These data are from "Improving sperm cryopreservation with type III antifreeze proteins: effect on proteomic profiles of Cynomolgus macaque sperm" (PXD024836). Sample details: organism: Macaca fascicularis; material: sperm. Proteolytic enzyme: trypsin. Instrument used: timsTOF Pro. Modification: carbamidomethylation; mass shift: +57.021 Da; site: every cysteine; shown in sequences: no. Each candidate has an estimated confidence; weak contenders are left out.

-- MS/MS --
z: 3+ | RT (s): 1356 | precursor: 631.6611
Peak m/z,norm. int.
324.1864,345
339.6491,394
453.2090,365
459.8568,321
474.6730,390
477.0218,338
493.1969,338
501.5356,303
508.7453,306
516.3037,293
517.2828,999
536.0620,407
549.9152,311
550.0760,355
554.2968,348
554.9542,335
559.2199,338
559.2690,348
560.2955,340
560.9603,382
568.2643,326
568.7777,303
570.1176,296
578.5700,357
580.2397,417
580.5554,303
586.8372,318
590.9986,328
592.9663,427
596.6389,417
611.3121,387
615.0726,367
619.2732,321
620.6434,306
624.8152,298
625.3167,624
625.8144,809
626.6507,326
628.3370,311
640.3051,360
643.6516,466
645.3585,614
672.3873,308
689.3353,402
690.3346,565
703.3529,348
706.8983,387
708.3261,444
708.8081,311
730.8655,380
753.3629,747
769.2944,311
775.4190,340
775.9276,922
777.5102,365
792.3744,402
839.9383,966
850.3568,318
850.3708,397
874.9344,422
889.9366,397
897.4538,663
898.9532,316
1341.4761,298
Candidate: VDEHARPQTTLEQLQK
ID confidence: probable, 90%
Other possibilities: -
Mods: none
Cleavages seen: 6 of 15
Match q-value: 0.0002
Observed mass: 1891.961 Da
Specificity: one end was not made by the enzyme
Order taken from the database: H4-L11, L14-K16
Peak labels: 517.2828 (y13³⁺) | 839.9383 (y14²⁺) | 753.3629 (b13²⁺) | 897.4538 (y15²⁺) | 689.3353 (b12²⁺) | 559.2690 (b10-H2O²⁺) | 560.2955 (y14³⁺) | 775.4190 (y13²⁺) | 508.7453 (b9-H2O²⁺) | 624.8152 (b11²⁺) | 516.3037 (y4)